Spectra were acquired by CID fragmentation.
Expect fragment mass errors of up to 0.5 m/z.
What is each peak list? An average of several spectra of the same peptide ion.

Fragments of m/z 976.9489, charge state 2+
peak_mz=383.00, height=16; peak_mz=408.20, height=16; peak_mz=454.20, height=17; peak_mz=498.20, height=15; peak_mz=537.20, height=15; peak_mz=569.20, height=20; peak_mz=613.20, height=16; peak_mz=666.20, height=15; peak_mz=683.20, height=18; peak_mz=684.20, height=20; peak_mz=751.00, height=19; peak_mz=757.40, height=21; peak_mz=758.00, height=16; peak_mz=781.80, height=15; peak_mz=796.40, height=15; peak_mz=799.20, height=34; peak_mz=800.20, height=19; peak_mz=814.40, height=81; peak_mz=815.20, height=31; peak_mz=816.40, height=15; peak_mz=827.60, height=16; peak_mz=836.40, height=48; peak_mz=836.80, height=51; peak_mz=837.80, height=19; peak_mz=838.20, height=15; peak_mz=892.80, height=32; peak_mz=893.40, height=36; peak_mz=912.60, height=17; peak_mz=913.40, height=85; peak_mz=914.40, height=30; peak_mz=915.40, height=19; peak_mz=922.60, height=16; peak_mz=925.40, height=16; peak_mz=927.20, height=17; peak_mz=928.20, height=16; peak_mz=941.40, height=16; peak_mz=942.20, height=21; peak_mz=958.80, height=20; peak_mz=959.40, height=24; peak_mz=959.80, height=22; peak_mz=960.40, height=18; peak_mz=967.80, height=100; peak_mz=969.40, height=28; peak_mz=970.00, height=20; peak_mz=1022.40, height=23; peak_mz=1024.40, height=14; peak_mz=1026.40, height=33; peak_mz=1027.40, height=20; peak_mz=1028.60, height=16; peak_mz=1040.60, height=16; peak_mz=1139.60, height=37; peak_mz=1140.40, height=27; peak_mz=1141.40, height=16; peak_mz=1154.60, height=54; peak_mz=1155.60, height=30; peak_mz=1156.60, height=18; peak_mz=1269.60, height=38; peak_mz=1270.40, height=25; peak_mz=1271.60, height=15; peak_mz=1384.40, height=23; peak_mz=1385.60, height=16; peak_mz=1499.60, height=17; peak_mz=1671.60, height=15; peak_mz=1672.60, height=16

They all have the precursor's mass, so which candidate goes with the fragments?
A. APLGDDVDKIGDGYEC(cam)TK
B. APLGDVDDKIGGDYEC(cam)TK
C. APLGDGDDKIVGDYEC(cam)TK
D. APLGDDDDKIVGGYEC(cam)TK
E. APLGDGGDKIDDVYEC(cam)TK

APLGDDDDKIVGGYEC(cam)TK, option D. Count the b and y ions that match: 12 for A, 10 for B, 9 for C, 21 for D and 14 for E.

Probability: 99%
Interpreted peaks: y_3 408.20; y_4 537.20; y_6 757.40; y_7 814.40; y_8 913.40; y_9 1026.40; y_10 1154.60; y_11 1269.60; y_12 1384.40; y_13 1499.60; y_15 1671.60; y_15^2+ 836.80; y_16^2+ 893.40; y_17^2+ 941.40; b_5 454.20; b_6 569.20; b_7 684.20; b_8 799.20; b_9 927.20; b_10 1040.60; b_11 1139.60; y_5-NH3 683.20; y_7-H2O 796.40; b_7-H2O 666.20; b_10-H2O 1022.40; parent-H2O^2+ 967.80; b_8 iso1 800.20; y_8 iso1 914.40; y_9 iso1 1027.40; b_11 iso1 1140.40; y_10 iso1 1155.60; y_11 iso1 1270.40; y_12 iso1 1385.60; y_15 iso1 1672.60